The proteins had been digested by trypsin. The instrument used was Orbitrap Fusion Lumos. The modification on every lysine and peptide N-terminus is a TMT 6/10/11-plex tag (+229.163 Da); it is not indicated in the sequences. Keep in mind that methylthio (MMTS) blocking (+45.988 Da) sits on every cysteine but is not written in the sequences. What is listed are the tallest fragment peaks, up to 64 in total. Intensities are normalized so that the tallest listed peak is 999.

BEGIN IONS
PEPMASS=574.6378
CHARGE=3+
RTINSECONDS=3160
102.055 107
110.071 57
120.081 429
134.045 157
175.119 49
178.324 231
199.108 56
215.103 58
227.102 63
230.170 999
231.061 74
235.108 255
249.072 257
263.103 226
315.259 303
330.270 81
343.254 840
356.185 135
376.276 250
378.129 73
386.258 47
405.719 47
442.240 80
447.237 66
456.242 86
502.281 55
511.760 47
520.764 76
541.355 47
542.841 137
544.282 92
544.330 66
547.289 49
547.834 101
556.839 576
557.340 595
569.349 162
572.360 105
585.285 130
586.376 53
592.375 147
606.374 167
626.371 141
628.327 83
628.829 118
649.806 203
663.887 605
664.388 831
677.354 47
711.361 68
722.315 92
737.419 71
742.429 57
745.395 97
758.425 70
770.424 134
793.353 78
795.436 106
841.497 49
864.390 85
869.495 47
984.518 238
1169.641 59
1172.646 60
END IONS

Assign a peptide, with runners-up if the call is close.
IPEGEKVDFDD - very high, 99%

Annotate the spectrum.
mz,ion
134.045,y1 +D
249.072,y2 +D
343.254,b1 +I
569.349,b3 +PE
626.371,b4 +G
556.839,b6++ +EK
606.374,b7++ +V
663.887,b8++ +D
737.419,b9++ +F
231.061,y2-H2O
378.129,y3-H2O
547.834,b6-H2O++
315.259,a1
541.355,a3
544.330,int. GEK
572.360,int. KVD
586.376,int. EKV
770.424,int. PEGEK
869.495,int. PEGEKV
102.055,E immonium
120.081,F immonium
230.170,tag ion
557.340,b6++ isotope
664.388,b8++ isotope

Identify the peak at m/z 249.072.
Ion y2 is the peak at m/z 249.072: the last 2 residues (DD), charge 1+.

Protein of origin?
Troponin T, fast skeletal muscle (Tnnt3, Q9QZ47), residues 62 to 72.

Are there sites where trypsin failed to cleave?
1 skipped, after K6.